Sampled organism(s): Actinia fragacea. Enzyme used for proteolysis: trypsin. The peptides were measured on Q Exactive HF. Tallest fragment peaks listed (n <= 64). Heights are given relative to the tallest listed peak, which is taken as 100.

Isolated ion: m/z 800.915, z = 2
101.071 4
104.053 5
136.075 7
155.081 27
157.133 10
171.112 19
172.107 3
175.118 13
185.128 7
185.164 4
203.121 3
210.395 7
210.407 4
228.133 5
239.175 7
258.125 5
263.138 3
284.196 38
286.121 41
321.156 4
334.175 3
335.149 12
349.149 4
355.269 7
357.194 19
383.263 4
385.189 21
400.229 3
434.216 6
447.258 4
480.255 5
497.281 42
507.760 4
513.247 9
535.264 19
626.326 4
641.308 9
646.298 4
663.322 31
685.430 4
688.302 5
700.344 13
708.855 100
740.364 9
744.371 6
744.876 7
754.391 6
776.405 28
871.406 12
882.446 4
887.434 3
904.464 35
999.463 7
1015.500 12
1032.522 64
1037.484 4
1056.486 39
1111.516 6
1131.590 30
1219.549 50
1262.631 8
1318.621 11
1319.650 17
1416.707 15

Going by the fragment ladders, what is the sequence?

The precursor's neutral mass is 1599.815 Da, given m/z 800.915 and charge 2+.

y series, C-terminal end first, starting from the mass of water plus a proton (19.018):
y1 175.118: +156.100 = R
y2 335.149: +160.031 = C(+57.02)
y3 434.216: +99.067 = V
y4 535.264: +101.048 = T
y5 663.322: +128.058 = Q
y6 776.405: +113.083 = L/I
y7 904.464: +128.059 = Q
y8 1032.522: +128.058 = Q
y9 1131.590: +99.068 = V
y10 1262.631: +131.041 = M
y11 1319.650: +57.019 = G
y12 1416.707: +97.057 = P
From the end of the y ladder to the whole peptide (MH+): 184.12 = a gap that may be A + L/I (this step gives no order)

Result: [184.12]PGMVQQLQTVC[Carbamidomethyl]R, incomplete where a mass is shown. Read L as L or I.

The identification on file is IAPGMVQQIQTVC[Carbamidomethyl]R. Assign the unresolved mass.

- IA: calculated 184.121, observed 184.12
Total: 1599.823 Da calculated, 1599.815 Da from the precursor.

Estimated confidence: 0.99
Peak annotations: [(175.118, "y1"), (335.149, "y2"), (434.216, "y3"), (535.264, "y4"), (663.322, "y5"), (776.405, "y6"), (904.464, "y7"), (1032.522, "y8"), (1131.590, "y9"), (1262.631, "y10"), (1319.650, "y11"), (1416.707, "y12"), (708.855, "y12²⁺"), (744.371, "y13²⁺"), (185.128, "b2"), (646.298, "y5-NH3"), (887.434, "y7-NH3"), (1015.500, "y8-NH3"), (507.760, "y8-H2O²⁺"), (700.344, "y12-NH3²⁺"), (157.133, "a2"), (155.081, "int. PG"), (228.133, "int. VQ"), (286.121, "int. PGM"), (385.189, "int. PGMV"), (513.247, "int. PGMVQ"), (641.308, "int. PGMVQQ"), (101.071, "imm(Q)"), (104.053, "imm(M)"), (744.876, "y13²⁺ M+1")]
Apparently also in the isolation window: VALVYGQMNEPPGAR, 2+, precursor 801.41. Ions: b2 171.112, b3 284.196, b4 383.263, y4 400.229, y5 497.281, y6 626.326, y7 740.364, y8 871.406, y9 999.463, y10 1056.486, y11 1219.549, y12 1318.621